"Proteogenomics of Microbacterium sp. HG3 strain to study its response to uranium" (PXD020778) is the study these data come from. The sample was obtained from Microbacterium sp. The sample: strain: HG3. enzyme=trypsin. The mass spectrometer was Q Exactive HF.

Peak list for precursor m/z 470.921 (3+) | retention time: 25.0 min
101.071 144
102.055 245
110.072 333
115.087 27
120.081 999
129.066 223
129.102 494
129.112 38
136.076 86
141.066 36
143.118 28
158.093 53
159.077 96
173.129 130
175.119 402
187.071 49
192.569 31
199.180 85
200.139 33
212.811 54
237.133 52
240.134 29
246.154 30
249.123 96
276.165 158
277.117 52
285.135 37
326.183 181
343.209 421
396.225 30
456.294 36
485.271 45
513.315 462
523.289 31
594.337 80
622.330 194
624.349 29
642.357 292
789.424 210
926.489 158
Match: AGEKVHFEGLPAR
Match confidence: firm
Other contenders: none
Elemental formula: C63H99N19O18
Monoisotopic mass: 1409.7415 Da
Bond coverage: 9 of 12
Protein match: Urocanate hydratase (hutU, A0AAJ6ANV2)
Location: 396-408
Neutral mass: 1409.741 Da
Assigned peaks: 120.081: imm F, 513.315: y5, 343.209: y3, 175.119: y1, 110.072: imm H, 642.357: y6, 102.055: imm E, 129.066: b2, 789.424: y7, 622.330: b6, 326.183: y3-NH3, 926.489: y8, 101.071: a2, 159.077: int. GE-CO, 249.123: int. FE-CO, 594.337: a6, 158.093: y1-NH3, 277.117: int. FE, 237.133: int. VH, 187.071: int. GE, 485.271: b5, 129.112: imm R, 285.135: int. HF, 456.294: y4, 246.154: y2, 624.349: y6-H2O